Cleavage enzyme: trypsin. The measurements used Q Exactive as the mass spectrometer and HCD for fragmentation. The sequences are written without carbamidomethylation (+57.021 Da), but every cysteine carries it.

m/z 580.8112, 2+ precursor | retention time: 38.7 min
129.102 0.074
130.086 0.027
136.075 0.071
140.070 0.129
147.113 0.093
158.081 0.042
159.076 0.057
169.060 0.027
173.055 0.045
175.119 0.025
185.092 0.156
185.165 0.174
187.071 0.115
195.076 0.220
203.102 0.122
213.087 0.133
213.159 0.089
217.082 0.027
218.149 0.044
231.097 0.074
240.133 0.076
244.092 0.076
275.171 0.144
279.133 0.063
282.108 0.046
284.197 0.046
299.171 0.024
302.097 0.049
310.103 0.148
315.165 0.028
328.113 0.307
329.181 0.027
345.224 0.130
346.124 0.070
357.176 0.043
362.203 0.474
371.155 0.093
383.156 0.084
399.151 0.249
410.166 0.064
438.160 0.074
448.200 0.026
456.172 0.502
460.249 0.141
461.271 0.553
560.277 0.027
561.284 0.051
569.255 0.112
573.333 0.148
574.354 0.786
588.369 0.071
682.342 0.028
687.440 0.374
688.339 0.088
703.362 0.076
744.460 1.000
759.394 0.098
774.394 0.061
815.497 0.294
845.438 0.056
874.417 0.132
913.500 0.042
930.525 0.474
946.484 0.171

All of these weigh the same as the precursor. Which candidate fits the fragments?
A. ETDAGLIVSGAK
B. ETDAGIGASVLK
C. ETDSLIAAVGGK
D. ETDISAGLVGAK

Result: A, ETDAGLIVSGAK. Matched ions (b and y): 12 for A, 8 for B, 5 for C and 7 for D.

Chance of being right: 99%
Explained peaks: y1-H2O 129.102, y1-NH3 130.086, y1 147.113, int DA-CO 159.076, int IV-CO 185.165, int DA 187.071, a2 203.102, b2-H2O 213.087, int IV 213.159, int TD 217.082, y2 218.149, b2 231.097, int DAG 244.092, y3 275.171, int GLI 284.197, int VSGA 315.165, b3-H2O 328.113, b3 346.124, int DAGL 357.176, y4 362.203, b4-H2O 399.151, b5-H2O 456.172, y5 461.271, b6-H2O 569.255, y6 574.354, b7-H2O 682.342, y7 687.440, y8 744.460, y9 815.497, y10-NH3 913.500, y10 930.525